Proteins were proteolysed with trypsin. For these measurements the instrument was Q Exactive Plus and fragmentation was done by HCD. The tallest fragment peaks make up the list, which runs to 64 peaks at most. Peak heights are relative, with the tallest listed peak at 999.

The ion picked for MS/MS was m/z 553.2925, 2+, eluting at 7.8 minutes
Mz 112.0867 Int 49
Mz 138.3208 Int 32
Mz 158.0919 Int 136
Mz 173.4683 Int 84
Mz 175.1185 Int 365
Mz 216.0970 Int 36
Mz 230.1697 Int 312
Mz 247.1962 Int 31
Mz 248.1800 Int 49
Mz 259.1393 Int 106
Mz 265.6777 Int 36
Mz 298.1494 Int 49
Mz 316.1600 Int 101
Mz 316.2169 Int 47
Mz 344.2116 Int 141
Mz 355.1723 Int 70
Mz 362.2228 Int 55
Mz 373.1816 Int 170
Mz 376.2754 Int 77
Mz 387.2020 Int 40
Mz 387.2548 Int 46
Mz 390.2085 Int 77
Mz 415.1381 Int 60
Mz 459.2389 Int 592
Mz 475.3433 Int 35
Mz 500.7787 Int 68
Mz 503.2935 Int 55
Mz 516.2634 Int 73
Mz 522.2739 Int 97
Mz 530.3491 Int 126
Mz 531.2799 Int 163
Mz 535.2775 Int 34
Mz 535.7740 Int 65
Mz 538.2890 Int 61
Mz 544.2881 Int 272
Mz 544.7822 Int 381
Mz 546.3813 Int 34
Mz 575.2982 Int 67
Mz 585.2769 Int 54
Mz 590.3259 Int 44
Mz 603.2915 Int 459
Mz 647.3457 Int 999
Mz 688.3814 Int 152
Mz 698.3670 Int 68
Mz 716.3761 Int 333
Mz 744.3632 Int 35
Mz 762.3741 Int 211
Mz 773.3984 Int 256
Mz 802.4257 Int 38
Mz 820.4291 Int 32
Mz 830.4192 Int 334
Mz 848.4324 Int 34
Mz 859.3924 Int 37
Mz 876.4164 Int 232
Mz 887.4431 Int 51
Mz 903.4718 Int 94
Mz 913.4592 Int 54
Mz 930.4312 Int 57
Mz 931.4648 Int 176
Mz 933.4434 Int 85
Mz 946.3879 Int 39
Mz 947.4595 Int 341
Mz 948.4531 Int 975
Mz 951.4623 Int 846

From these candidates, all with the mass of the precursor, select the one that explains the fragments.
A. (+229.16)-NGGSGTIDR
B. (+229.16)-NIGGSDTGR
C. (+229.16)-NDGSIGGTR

Which one? C, (+229.16)-NDGSIGGTR. The matched b and y ions number 4 for A, 5 for B and 14 for C.

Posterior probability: 0.99
Annotation: 112.0867: Imm-R-NH3, 158.0919: y1-NH3, 175.1185: y1, 216.0970: GGT internal, 230.1697: tag ion, 259.1393: y2-NH3, 316.1600: y3-NH3, 316.2169: a1, 344.2116: b1, 373.1816: y4-NH3, 390.2085: y4, 459.2389: b2, 503.2935: y5, 516.2634: b3, 544.2881: parent-H2O++, 544.7822: parent-NH3++, 575.2982: a4, 585.2769: b4-H2O, 590.3259: y6, 603.2915: b4, 647.3457: y7, 688.3814: a5, 698.3670: b5-H2O, 716.3761: b5, 744.3632: y8-H2O, 762.3741: y8, 773.3984: b6, 802.4257: a7, 830.4192: b7, 903.4718: a8, 913.4592: b8-H2O, 931.4648: b8